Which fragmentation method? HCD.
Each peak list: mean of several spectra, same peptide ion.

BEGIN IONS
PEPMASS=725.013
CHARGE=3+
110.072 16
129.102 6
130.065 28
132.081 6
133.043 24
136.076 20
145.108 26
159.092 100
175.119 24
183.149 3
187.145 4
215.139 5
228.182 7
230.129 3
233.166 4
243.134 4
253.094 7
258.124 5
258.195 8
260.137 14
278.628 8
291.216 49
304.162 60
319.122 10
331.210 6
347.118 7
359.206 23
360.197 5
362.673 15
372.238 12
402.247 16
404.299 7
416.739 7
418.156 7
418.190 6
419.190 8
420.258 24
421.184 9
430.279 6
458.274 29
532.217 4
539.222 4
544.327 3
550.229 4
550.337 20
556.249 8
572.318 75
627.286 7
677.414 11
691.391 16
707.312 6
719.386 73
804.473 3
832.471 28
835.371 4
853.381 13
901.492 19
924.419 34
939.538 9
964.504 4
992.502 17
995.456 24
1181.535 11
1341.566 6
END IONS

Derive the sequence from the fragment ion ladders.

Precursor m/z 725.013, charge 3+, neutral mass 2172.017 Da.

The y-ion series, read from the C-terminus, with a start of 19.018 (water plus a proton):
y1 175.119: +156.101 = R
y2 304.162: +129.043 = E
y3 419.190: +115.028 = D
y4 556.249: +137.059 = H
y5 627.286: +71.037 = A
y7 853.381: +226.095 = a gap consistent with E + P
y8 924.419: +71.038 = A
y9 995.456: +71.037 = A
y10 1181.535: +186.079 = W
y(n) 1341.566: +160.031 = a gap consistent with C + G
From the last y ion to the whole peptide (MH+): 831.46 = an unread stretch

b ladder, read from the N-terminal end, beginning with a proton (1.007):
b1 260.137: +259.130 = D with the terminal +144.10
b2 359.206: +99.069 = V
b3 458.274: +99.068 = V
b4 572.318: +114.044 = N
b5 719.386: +147.068 = F
b6 832.471: +113.085 = L/I
b(n) 992.502: +160.031 = a gap consistent with C + G

These singly charged ions give only part of the sequence: [iTRAQ4plex]-DVVNFL{160.031}WAA{226.095}AHDER. Leu and Ile weigh the same, so both are written L.

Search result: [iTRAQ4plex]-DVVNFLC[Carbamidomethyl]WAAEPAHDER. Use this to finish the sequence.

160.031: C[Carbamidomethyl], 160.031 by calculation
226.095: EP, 226.095 by calculation
The peptide's calculated mass is 2172.018 Da.

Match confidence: confident
What each peak is: 175.119 (y1); 304.162 (y2); 419.190 (y3); 556.249 (y4); 278.628 (y4^2); 627.286 (y5); 362.673 (y6^2); 853.381 (y7); 924.419 (y8); 995.456 (y9); 1181.535 (y10); 1341.566 (y11); 260.137 (b1); 359.206 (b2); 458.274 (b3); 572.318 (b4); 719.386 (b5); 832.471 (b6); 992.502 (b7); 539.222 (y4-NH3); 707.312 (y6-NH3); 835.371 (y7-H2O); 418.190 (y7-H2O^2); 331.210 (a2); 430.279 (a3); 544.327 (a4); 691.391 (a5); 804.473 (a6); 964.504 (a7); 230.129 (int. WA-CO); 253.094 (int. HD); 258.124 (int. WA); 319.122 (int. C[Carbamidomethyl]W-CO); 347.118 (int. C[Carbamidomethyl]W); 418.156 (int. C[Carbamidomethyl]WA); 421.184 (int. PAHD); 550.229 (int. PAHDE); 110.072 (immonium H); 133.043 (immonium C(cam)); 159.092 (immonium W); 145.108 (whole tag)